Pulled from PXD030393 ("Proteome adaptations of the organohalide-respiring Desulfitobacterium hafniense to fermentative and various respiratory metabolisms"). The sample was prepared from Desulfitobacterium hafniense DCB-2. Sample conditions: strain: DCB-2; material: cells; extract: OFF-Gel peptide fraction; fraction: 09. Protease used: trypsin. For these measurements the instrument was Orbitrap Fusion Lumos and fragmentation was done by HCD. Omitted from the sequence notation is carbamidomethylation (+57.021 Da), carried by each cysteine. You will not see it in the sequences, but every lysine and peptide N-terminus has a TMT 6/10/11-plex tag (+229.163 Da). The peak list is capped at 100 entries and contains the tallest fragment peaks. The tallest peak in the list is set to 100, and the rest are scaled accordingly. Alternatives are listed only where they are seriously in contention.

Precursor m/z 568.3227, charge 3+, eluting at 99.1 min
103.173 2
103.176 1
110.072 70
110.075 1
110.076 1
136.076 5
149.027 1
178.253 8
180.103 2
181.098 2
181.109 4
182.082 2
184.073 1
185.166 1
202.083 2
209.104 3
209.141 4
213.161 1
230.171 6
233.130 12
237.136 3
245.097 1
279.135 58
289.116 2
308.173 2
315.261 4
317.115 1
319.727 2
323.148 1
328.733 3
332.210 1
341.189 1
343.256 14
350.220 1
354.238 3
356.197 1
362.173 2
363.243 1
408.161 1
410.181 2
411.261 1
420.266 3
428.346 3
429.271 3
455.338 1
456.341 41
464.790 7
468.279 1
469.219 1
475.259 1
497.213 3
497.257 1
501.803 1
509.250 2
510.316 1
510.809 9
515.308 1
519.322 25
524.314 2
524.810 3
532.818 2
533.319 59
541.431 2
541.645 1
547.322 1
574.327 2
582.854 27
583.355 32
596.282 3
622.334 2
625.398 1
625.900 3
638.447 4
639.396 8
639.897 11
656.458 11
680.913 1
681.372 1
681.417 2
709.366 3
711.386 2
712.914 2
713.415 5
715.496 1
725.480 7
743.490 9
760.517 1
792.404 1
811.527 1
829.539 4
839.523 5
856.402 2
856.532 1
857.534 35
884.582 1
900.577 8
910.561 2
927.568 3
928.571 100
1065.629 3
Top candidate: LLISSNAHVIM(ox)PY
ID confidence: very strong
Next best: none close
Mods: oxidation on M11
Formula: C75[13C]4H128N17[15N]O21S
Error: +8.0 ppm
Share of listed intensity explained: 80%
Bond coverage: 11 of 12
Organism: Desulfitobacterium hafniense
Measured neutral mass: 1701.946 Da
Peak identities: 928.571 -> b7 | 110.072 -> imm H | 533.319 -> b8^2+ | 279.135 -> y2 | 456.341 -> b2 | 857.534 -> b6 | 583.355 -> b9^2+ M+1 | 582.854 -> b9^2+ | 343.256 -> b1 | 656.458 -> b4 | 639.897 -> b10^2+ M+1 | 743.490 -> b5 | 900.577 -> a7 | 639.396 -> b10^2+ | 725.480 -> b5-H2O | 230.171 -> tag ion | 136.076 -> imm Y | 839.523 -> b6-H2O | 315.261 -> a1 | 638.447 -> b4-H2O | 829.539 -> a6 | 181.109 -> int. AH-CO | 209.141 -> int. HV-CO | 237.136 -> int. HV | 524.810 -> b8-NH3^2+ | 209.104 -> int. AH | 428.346 -> a2 | 1065.629 -> b8 | 712.914 -> b11^2+ | 524.314 -> b8-H2O^2+ | 541.431 -> a3 | 202.083 -> int. SN | 410.181 -> int. SNAH | 182.082 -> y1 | 308.173 -> int. AHV | 574.327 -> y5-CH4SO | 711.386 -> y6-CH4SO | 362.173 -> y3-CH4SO | 910.561 -> b7-H2O | 289.116 -> int. SSN | 408.161 -> y3-H2O | 475.259 -> y4-CH4SO | 323.148 -> int. NAH | 350.220 -> int. HVI | 497.257 -> int. HVIM(ox) | 715.496 -> a5 | 184.073 -> int. SN-H2O | 185.166 -> int. VI-CO | 213.161 -> int. VI | 245.097 -> int. M(ox)P